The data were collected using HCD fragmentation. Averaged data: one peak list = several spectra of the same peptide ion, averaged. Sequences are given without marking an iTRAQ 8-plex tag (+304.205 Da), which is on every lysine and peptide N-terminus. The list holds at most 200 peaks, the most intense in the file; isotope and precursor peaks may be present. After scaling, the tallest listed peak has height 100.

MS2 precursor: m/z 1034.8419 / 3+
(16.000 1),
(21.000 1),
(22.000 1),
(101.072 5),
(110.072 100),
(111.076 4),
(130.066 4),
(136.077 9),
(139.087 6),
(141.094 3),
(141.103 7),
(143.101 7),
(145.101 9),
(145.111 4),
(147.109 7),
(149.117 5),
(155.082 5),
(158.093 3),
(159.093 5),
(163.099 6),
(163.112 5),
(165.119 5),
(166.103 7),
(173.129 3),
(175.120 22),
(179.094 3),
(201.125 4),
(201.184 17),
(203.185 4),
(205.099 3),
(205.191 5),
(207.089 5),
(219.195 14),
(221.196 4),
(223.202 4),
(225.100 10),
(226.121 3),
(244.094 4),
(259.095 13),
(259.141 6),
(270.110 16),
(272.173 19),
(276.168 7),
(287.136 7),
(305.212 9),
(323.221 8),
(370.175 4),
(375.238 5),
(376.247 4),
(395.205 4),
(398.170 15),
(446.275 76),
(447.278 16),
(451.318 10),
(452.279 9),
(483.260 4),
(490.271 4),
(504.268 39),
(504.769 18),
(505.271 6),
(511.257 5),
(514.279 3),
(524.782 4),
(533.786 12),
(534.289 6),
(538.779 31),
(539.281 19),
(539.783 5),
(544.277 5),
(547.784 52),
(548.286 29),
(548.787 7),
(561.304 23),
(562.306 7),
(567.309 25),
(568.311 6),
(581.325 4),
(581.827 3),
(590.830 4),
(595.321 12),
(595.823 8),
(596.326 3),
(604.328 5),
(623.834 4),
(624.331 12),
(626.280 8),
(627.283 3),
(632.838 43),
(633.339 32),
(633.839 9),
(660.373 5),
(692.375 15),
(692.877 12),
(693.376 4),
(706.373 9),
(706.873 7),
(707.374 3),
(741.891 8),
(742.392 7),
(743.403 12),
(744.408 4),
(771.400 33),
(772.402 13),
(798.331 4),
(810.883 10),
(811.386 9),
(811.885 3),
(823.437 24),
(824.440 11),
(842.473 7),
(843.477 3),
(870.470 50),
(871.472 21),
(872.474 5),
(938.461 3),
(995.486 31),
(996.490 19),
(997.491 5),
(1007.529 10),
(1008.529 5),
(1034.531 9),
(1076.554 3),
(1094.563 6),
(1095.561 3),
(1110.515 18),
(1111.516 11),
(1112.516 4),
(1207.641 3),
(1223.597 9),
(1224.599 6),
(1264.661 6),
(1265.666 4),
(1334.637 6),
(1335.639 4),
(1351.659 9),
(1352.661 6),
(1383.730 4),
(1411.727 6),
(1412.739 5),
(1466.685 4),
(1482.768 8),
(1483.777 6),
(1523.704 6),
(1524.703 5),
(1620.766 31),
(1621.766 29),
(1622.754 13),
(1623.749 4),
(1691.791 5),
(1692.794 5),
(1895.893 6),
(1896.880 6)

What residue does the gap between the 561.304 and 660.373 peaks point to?
Here the gap is 99.069, a match for valine (V) with its residue mass of 99.068.

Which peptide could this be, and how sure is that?
FDGFVHSIGFAPGDQLDGDYVN[+0.9840]AVTR
Confidence: firm

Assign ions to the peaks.
- 101.072: Imm-Q
- 110.072: Imm-H
- 111.076: Imm-H M+1
- 136.077: Imm-Y
- 155.082: PG internal
- 158.093: y1-NH3
- 173.129: SI-CO internal
- 175.120: y1
- 201.125: SI internal
- 205.099: GF internal
- 207.089: HS-H2O internal
- 225.100: HS internal
- 226.121: APG internal
- 244.094: DQ internal
- 259.141: y2-NH3
- 270.110: PGD internal
- 276.168: y2
- 305.212: whole tag
- 375.238: y3
- 395.205: HSIG internal
- 398.170: PGDQ internal
- 446.275: y4
- 447.278: y4 M+1
- 452.279: b1
- 504.268: b6++
- 504.769: b6++ M+1
- 505.271: b6++ M+2
- 511.257: PGDQL internal
- 538.779: b7-H2O++
- 539.281: b7-H2O++ M+1
- 539.783: b7-H2O++ M+2
- 544.277: y5-NH3
- 547.784: b7++
- 548.286: b7++ M+1
- 548.787: b7++ M+2
- 561.304: y5
- 562.306: y5 M+1
- 567.309: b2
- 568.311: b2 M+1
- 595.321: b8-H2O++
- 595.823: b8-H2O++ M+1
- 596.326: b8-H2O++ M+2
- 604.328: b8++
- 623.834: b9-H2O++
- 624.331: b3
- 626.280: PGDQLD internal
- 627.283: PGDQLD internal M+1
- 632.838: b9++
- 633.339: b9++ M+1
- 633.839: b9++ M+2
- 660.373: y6
- 706.373: b10++
- 706.873: b10++ M+1
- 707.374: b10++ M+2
- 741.891: b11++
- 742.392: b11++ M+1
- 743.403: a4
- 744.408: a4 M+1
- 771.400: b4
- 772.402: b4 M+1
- 810.883: y15++
- 811.386: y15++ M+1
- 811.885: y15++ M+2
- 823.437: y7
- 824.440: y7 M+1
- 842.473: a5
- 843.477: a5 M+1
- 870.470: b5
- 871.472: b5 M+1
- 872.474: b5 M+2
- 938.461: y8
- 995.486: y9
- 996.490: y9 M+1
- 997.491: y9 M+2
- 1007.529: b6
- 1008.529: b6 M+1
- 1076.554: b7-H2O
- 1094.563: b7
- 1095.561: b7 M+1
- 1110.515: y10
- 1111.516: y10 M+1
- 1112.516: y10 M+2
- 1207.641: b8
- 1223.597: y11
- 1224.599: y11 M+1
- 1264.661: b9
- 1265.666: b9 M+1
- 1334.637: y12-NH3
- 1335.639: y12-NH3 M+1
- 1351.659: y12
- 1352.661: y12 M+1
- 1383.730: a10
- 1411.727: b10
- 1412.739: b10 M+1
- 1466.685: y13
- 1482.768: b11
- 1483.777: b11 M+1
- 1523.704: y14
- 1524.703: y14 M+1
- 1620.766: y15
- 1621.766: y15 M+1
- 1622.754: y15 M+2
- 1623.749: y15 M+3
- 1691.791: y16
- 1692.794: y16 M+1
- 1895.893: y18
- 1896.880: y18 M+1

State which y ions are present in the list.
y1, y2, y3, y4, y5, y6, y7, y8, y9, y10, y11, y12, y13, y14, y15, y16 and y18.